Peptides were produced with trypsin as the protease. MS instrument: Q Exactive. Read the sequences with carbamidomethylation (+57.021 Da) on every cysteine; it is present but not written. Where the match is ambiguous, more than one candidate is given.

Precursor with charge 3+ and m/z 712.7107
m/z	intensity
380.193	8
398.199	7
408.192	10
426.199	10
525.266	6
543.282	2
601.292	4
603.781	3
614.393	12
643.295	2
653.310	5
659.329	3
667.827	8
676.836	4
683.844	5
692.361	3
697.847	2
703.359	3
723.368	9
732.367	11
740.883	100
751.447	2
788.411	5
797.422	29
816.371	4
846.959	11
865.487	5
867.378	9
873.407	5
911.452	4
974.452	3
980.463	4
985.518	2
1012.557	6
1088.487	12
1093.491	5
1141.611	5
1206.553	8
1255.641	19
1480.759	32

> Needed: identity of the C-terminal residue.
K, that is, lysine.

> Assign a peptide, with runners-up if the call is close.
EGGSIVLPQNEFNHPELKK 99%

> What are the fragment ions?
426.199 is b5-18; 525.266 is b6-18; 543.282 is b6; 614.393 is y5; 683.844 is y11-17^2; 692.361 is y11^2; 732.367 is y12-17^2; 740.883 is y12^2; 751.447 is y6; 788.411 is y13-18^2; 797.422 is y13^2; 846.959 is y14^2; 865.487 is y7; 1012.557 is y8; 1141.611 is y9; 1255.641 is y10; 1480.759 is y12